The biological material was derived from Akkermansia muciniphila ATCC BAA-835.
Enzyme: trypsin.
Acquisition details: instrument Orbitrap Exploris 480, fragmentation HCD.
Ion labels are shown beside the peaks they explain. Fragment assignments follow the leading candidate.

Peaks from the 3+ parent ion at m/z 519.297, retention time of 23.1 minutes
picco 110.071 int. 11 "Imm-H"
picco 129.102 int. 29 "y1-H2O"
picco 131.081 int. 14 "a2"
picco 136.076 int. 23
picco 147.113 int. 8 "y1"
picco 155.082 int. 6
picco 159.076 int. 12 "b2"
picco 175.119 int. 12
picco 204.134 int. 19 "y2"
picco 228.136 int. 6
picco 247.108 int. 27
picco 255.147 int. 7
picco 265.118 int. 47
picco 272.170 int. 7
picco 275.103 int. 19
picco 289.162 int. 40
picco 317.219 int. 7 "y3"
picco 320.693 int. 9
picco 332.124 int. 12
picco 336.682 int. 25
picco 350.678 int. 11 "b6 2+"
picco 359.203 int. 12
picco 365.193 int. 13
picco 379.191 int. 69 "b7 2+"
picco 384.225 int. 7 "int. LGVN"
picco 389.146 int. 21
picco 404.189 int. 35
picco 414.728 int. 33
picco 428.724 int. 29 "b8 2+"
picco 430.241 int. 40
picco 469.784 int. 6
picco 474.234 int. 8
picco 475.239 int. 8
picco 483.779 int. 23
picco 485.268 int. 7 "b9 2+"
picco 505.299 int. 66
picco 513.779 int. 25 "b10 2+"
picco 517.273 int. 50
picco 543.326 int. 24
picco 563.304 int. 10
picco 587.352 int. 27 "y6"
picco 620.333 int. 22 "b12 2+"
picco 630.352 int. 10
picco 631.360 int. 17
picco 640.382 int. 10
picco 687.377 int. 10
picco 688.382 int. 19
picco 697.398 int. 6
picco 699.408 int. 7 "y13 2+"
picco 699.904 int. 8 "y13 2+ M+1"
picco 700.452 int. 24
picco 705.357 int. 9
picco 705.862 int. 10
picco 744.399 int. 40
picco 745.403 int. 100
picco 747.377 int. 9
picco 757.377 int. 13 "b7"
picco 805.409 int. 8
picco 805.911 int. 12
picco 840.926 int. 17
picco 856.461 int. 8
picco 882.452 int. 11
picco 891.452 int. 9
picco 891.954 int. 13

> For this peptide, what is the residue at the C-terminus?
Lysine (K)

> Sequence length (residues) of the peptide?
A total of 15 residues.

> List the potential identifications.
SATRFHGVLGVNIGK
Confidence: 99%
Further peaks fit a co-eluting peptide: SALPHNKTQRFEAEATLGPLASPR/5 at m/z 519.08, with 175.119 [y1], 272.170 [y2], 359.203 [y3], 430.241 [y4], 543.326 [y5], 640.382 [y6], 697.398 [y7]